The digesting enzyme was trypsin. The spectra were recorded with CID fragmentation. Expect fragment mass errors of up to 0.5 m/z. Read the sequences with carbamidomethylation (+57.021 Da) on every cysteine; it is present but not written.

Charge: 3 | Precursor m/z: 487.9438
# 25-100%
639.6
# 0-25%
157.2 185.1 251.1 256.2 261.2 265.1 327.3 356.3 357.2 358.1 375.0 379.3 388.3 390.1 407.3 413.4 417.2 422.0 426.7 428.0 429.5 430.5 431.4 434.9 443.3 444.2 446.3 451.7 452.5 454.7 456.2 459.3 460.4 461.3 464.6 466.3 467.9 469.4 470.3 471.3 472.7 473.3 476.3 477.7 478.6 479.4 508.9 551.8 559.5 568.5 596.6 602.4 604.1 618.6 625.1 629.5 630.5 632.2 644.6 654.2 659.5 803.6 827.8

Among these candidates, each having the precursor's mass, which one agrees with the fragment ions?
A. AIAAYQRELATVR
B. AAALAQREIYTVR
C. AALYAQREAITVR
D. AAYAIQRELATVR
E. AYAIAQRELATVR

A fits best.

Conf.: firm
Annotation:
| m/z | ion |
|---|---|
| 446.3 | y4+ |
| 568.5 | y9++ |
| 604.1 | y10++ |
| 639.6 | y11++ |
| 185.1 | b2+ |
| 452.5 | b8++ |
| 508.9 | b9++ |
| 357.2 | y3-H2O+ |